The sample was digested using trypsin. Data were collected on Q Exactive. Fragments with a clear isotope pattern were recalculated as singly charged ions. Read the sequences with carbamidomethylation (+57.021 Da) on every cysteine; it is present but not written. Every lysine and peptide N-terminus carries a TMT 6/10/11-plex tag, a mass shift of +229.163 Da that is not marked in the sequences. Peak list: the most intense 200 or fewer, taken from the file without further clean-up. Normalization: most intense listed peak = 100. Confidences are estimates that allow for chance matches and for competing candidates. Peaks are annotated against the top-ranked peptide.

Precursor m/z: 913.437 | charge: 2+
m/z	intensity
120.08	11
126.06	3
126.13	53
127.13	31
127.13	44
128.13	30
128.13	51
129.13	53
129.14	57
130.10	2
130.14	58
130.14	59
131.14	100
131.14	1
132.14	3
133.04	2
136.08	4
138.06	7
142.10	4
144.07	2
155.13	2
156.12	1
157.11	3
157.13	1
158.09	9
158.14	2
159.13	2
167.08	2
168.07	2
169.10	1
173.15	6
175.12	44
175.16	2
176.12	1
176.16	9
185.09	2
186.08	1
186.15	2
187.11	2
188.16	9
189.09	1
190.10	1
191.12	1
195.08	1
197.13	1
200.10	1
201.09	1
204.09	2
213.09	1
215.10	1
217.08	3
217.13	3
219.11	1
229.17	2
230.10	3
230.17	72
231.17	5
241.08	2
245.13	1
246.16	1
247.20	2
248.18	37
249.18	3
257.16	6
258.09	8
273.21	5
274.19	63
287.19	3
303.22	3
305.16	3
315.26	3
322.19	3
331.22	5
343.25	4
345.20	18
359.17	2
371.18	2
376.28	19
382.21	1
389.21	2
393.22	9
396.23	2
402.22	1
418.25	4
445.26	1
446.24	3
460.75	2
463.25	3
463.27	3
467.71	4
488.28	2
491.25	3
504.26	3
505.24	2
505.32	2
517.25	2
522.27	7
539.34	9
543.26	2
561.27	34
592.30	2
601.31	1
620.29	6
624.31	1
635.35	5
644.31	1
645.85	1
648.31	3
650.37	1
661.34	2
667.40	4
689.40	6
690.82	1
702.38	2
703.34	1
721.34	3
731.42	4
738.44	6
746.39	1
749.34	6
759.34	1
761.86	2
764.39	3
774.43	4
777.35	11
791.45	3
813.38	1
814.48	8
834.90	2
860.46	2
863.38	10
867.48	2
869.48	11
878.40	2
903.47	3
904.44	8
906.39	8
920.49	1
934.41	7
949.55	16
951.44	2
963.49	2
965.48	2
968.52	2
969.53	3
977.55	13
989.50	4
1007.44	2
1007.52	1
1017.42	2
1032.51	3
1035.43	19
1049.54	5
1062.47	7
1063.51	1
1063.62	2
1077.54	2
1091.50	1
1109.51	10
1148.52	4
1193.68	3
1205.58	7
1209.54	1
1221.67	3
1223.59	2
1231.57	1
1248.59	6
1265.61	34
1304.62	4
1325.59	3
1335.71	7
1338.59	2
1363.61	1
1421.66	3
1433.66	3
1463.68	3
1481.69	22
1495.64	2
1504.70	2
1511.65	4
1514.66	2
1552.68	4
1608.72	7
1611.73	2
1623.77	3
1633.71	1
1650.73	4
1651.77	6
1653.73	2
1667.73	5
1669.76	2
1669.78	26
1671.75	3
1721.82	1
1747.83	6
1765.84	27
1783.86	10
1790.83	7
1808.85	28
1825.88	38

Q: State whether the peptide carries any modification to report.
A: No, nothing to report.

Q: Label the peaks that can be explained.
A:
175.12  y1+ +R
274.19  y2+ +V
389.21  y3+ +D
488.28  y4+ +V
764.39  y6+ +FE
963.49  y8+ +AQ
1077.54  y9+ +N
1495.64  y12+ +CEE
331.22  b1+ +T
491.25  b2+ +C
620.29  b3+ +E
749.34  b4+ +E
863.38  b5+ +N
934.41  b6+ +A
1062.47  b7+ +Q
1209.54  b8+ +F
1338.59  b9+ +E
1552.68  b11+ +VD
157.11  y1-H2O+
158.09  y1-NH3+
257.16  y2-NH3+
746.39  y6-H2O+
303.22  a1+
463.25  a2+
592.30  a3+
721.34  a4+
904.44  prec-H2O++
120.08  imm F
133.04  imm C(cam)
230.17  tag ion
126.13  reporter ion
127.13  reporter ion
127.13  reporter ion
128.13  reporter ion
128.13  reporter ion
129.13  reporter ion
129.14  reporter ion
130.14  reporter ion
130.14  reporter ion
131.14  reporter ion
131.14  reporter ion
132.14  reporter ion 13C
176.12  y1+ 13C
231.17  tag ion 13C

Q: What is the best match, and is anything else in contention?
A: TCEENAQFEVDVR - good
Another precursor seems to contribute: DTDSEEEIREAFR (2+), giving y2+ 322.19, y3+ 393.22, b2+ 446.24, y4+ 522.27, b3+ 561.27, b4+ 648.31, b5+ 777.35, y6+ 791.45, b6+ 906.39, y7+ 920.49, b7+ 1035.43, y8+ 1049.54, b8+ 1148.52, y10+ 1265.61, b9+ 1304.62, b10+ 1433.66, y12+ 1481.69, b11+ 1504.70, b12+ 1651.77